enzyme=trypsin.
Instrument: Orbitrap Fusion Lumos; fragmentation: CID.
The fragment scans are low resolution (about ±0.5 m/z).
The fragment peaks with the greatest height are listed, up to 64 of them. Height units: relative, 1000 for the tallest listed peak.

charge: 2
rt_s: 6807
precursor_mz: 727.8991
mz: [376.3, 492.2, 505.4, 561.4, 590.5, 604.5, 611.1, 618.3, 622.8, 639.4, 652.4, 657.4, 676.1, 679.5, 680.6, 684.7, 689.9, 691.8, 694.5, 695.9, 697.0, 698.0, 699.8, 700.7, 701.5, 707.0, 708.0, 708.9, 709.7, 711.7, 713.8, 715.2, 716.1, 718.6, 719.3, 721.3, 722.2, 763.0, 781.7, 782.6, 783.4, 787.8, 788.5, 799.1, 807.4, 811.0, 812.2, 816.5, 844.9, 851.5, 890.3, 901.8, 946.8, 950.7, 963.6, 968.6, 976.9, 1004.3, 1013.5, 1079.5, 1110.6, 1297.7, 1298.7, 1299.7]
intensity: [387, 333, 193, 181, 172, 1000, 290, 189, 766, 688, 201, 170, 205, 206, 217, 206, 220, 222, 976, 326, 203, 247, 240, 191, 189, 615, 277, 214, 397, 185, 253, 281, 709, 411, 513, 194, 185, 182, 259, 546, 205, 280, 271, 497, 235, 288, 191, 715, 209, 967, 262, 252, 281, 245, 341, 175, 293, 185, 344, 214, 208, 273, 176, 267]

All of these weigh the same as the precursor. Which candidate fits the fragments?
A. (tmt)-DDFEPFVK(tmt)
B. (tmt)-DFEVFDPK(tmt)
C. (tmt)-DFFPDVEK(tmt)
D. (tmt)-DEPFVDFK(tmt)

C. Counting the matched b and y ions gives 5 for A, 5 for B, 12 for C and 4 for D.

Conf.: almost certain
Peaks accounted for:
| m/z | ion |
|---|---|
| 376.3 | y1 |
| 492.2 | b2 |
| 505.4 | y2 |
| 604.5 | y3 |
| 639.4 | b3 |
| 816.5 | y5 |
| 851.5 | b5 |
| 963.6 | y6 |
| 1079.5 | b7 |
| 1110.6 | y7 |